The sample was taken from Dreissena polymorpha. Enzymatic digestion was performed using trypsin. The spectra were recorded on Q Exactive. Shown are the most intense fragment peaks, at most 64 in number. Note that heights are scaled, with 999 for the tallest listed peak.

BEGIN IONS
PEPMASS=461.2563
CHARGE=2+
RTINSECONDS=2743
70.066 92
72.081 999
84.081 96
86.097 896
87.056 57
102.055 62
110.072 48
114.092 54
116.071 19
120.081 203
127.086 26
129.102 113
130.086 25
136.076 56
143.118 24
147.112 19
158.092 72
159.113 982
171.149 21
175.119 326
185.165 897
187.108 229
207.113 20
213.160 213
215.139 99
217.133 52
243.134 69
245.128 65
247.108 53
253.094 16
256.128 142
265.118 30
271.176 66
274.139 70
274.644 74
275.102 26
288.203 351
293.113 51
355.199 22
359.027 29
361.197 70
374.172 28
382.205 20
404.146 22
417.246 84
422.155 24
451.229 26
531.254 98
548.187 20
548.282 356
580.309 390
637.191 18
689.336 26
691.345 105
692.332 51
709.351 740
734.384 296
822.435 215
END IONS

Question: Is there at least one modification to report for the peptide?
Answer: No, there is none to report.

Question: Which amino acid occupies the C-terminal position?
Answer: R (arginine).

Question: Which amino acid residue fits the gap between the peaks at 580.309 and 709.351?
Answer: Gap: 129.042 | Match: glutamate (E) | Residue mass: 129.043

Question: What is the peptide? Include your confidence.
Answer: VLEYELR (prob. 0.99)

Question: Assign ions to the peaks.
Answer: 175.119 = y1 | 288.203 = y2 | 417.246 = y3 | 580.309 = y4 | 709.351 = y5 | 822.435 = y6 | 213.160 = b2 | 158.092 = y1-NH3 | 271.176 = y2-NH3 | 691.345 = y5-H2O | 185.165 = a2 | 215.139 = internal-LE-CO | 243.134 = internal-LE | 265.118 = internal-EY-CO | 275.102 = internal-EY-H2O | 293.113 = internal-EY | 404.146 = internal-EYE-H2O | 422.155 = internal-EYE | 72.081 = imm(V) | 86.097 = imm(L/I) | 102.055 = imm(E) | 136.076 = imm(Y)

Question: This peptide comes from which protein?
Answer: Large ribosomal subunit protein uL5 (DPMN_069290, A0A9D3Z382), residues 36 to 42.

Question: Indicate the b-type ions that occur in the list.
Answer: b2.